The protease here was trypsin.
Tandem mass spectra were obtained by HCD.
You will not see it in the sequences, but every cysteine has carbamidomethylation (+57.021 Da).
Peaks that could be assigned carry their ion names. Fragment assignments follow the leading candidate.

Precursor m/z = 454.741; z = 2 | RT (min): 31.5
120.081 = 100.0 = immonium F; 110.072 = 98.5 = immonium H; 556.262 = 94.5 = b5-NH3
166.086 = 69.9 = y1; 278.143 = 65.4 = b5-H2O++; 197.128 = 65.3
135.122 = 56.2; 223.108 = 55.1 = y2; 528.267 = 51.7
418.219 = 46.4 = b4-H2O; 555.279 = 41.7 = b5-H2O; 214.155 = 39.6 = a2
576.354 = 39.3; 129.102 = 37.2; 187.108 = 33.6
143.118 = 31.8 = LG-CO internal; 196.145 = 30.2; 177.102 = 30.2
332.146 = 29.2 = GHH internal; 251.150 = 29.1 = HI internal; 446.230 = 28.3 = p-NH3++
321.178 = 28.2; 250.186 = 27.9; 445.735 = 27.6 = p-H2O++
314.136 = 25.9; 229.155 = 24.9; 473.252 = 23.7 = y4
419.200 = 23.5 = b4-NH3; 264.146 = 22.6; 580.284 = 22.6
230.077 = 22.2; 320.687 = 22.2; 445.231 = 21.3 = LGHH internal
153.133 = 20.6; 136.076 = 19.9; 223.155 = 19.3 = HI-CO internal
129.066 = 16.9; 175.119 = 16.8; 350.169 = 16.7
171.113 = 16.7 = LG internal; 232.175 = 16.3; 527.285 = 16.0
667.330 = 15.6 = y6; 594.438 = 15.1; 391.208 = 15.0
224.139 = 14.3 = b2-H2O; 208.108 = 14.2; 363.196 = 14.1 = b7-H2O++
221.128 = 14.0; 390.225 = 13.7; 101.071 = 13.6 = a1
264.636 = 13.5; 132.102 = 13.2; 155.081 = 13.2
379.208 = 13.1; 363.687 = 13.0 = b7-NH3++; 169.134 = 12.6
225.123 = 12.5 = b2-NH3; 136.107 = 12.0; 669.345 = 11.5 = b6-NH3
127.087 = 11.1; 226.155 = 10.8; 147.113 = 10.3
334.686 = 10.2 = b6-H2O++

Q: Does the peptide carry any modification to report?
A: No modifications to list.

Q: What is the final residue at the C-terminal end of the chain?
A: F, that is, phenylalanine.

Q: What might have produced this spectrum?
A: QLGHHIGF
Estimated confidence: near certain
Could also be: none found

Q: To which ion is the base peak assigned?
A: The signal at m/z 120.081 corresponds to immonium F, namely the immonium ion of phenylalanine.